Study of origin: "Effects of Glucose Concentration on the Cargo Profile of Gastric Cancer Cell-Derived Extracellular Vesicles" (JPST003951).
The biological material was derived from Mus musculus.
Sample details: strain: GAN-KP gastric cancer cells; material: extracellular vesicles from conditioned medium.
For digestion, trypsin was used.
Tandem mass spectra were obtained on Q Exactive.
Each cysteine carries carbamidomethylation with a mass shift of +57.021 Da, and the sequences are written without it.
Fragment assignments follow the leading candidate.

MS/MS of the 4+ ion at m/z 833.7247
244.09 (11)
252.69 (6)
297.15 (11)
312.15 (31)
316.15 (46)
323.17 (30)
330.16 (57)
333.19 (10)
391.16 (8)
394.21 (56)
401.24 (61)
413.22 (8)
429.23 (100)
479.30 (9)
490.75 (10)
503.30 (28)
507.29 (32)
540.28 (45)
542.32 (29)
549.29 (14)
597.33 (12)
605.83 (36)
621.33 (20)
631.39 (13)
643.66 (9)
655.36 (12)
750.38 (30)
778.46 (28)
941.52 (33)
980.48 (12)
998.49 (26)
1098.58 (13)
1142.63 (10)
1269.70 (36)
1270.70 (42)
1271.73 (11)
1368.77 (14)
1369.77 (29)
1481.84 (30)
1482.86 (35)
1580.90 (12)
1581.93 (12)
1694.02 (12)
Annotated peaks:
- y2+, 333.19
- y4+, 503.30
- y5+, 631.39
- y6+, 778.46
- y7+, 941.52
- y10+, 1269.70
- y11+, 1368.77
- y12+, 1481.84
- y13+, 1580.90
- y14+, 1694.02
- y19++, 1142.63
- b3+, 330.16
- b4+, 429.23
- b5+, 542.32
- b3-H2O+, 312.15
- a4+, 401.24
- int NE, 244.09
- int PQA, 297.15
- int TDV, 316.15
- int PPQ, 323.17
- int NEF, 391.16
- int PPQA, 394.21
- int PPQAI, 507.29
- y10+ isotope, 1270.70
Best candidate: ITDVIPPQAINEFTVLVLVNTIYFKGLWK - near certain
Modified residues: none; Formula: C161H251N35O41; Error: +2.0 ppm; From protein: Antithrombin-III (SERPINC1, P41361); Neutral mass: 3330.870 Da